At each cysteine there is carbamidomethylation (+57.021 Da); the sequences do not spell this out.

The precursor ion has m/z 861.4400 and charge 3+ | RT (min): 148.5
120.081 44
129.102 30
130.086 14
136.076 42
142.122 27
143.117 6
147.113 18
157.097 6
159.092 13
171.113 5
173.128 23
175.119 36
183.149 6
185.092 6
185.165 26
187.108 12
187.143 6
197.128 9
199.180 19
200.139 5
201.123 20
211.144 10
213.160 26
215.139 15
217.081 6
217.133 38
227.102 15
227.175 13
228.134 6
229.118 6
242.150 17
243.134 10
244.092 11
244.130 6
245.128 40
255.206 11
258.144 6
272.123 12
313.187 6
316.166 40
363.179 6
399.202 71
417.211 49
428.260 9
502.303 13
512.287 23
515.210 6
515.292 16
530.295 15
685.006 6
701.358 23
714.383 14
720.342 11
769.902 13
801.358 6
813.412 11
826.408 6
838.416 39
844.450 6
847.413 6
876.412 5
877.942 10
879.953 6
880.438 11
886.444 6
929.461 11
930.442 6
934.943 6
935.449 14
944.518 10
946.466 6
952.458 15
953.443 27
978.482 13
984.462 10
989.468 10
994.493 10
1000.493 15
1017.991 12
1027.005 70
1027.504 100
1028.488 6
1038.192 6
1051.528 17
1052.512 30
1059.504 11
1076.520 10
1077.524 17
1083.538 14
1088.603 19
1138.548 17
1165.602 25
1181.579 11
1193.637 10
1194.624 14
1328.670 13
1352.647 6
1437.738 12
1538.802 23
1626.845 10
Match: PFATIPSNESPLYLVN(+0.98)HGESGPVR (high, 90%)
Modifications: deamidation on N16; Formula: C116H176N30O37; Share of listed intensity explained: 61%; Backbone bonds with an ion: 18 of 23; Source protein: Protein transport protein Sec24D (SEC24D, O94855); Protein positions: 339-362
Explained peaks: y1 175.119, y4 428.260, y5 515.292, y7 701.358, y8 838.416, y9 953.443, y10 1052.512, y11 1165.602, y12 1328.670, y14 1538.802, y14++ 769.902, y15++ 813.412, y16++ 877.942, y18++ 978.482, y19++ 1027.005, y20++ 1083.538, b2 245.128, b3 316.166, b4 417.211, b5 530.295, b7 714.383, y9-H2O 935.449, y19-H2O++ 1017.991, b4-H2O 399.202, b5-H2O 512.287, a2 217.133, a5 502.303, int(PS-CO) 157.097, int(IP-CO) 183.149, int(PS) 185.092, int(LV-CO) 185.165, int(TI-CO) 187.143, int(PV) 197.128, int(IP) 211.144, int(LV) 213.160, int(TI) 215.139, int(ES) 217.081, int(NE) 244.092, int(PSNES) 515.210, immonium F 120.081, immonium Y 136.076, y19++ 13C 1027.504

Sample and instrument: The sample was obtained from Homo sapiens. The sample: run type: fraction series; strain: HEK293; material: cells; dose: 250 µg peptide; fraction: 03. The enzyme used for digestion was trypsin. The technique used to fragment the peptides was HCD.